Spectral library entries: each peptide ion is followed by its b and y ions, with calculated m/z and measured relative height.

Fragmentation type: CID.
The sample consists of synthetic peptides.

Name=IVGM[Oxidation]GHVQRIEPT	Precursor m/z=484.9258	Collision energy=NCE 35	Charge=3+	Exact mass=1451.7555
M/Z	intensity	label
213.160	6	b2
217.118	3	y2
270.181	1	b3
306.152	1	b6++
308.177	1	y5++
346.161	1	y3
355.686	1	b7++
372.206	1	y6++
417.217	1	b4
419.716	1	b8++
421.740	1	y7++
474.238	1	b5
490.270	1	y8++
497.766	1	b9++
518.780	1	y9++
554.308	1	b10++
592.298	1	y10++
615.346	1	y5
618.830	3	b11++
620.809	100	y11++
667.356	1	b12++
670.343	18	y12++
710.365	1	b7
743.405	1	y6
838.424	1	b8
842.473	1	y7
979.532	1	y8
994.525	1	b9
1036.553	1	y9
1107.609	1	b10

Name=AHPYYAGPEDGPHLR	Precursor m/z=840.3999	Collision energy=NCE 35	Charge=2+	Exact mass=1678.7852
M/Z	intensity	label
288.203	1	y2
306.156	1	b3
425.262	1	y3
429.201	1	b8++
460.733	1	y8++
469.219	2	b4
489.244	1	y9++
522.315	1	y4
524.762	1	y10++
551.235	1	b10++
579.336	28	y5
606.294	6	y11++
628.273	1	b12++
632.283	6	b5
687.826	1	y12++
694.363	16	y6
696.802	1	b13++
703.320	9	b6
736.352	100	y13++
753.344	1	b14++
760.341	4	b7
823.406	16	y7
857.394	1	b8
920.458	9	y8
977.480	18	y9
986.437	2	b9
1048.517	11	y10
1101.464	18	b10
1158.485	1	b11
1211.580	5	y11
1255.538	1	b12
1374.644	1	y12
1392.597	1	b13
1471.696	21	y13
1505.681	2	b14

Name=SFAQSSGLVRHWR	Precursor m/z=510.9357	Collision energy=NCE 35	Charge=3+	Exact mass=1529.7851
M/Z	intensity	label
175.119	1	y1
181.103	1	y2++
235.108	9	b2
306.145	3	b3
327.683	1	y4++
361.198	1	y2
377.217	1	y5++
434.203	2	b4
462.270	1	y7++
498.257	1	y3
505.786	2	y8++
517.275	1	b10++
521.235	1	b5
549.302	11	y9++
585.804	1	b11++
608.267	1	b6
613.331	13	y10++
648.850	100	y11++
654.358	1	y4
665.289	1	b7
722.384	1	y12++
753.427	1	y5
778.373	1	b8
866.511	1	y6
877.441	1	b9
923.532	1	y7
1097.596	1	y9
1170.601	1	b11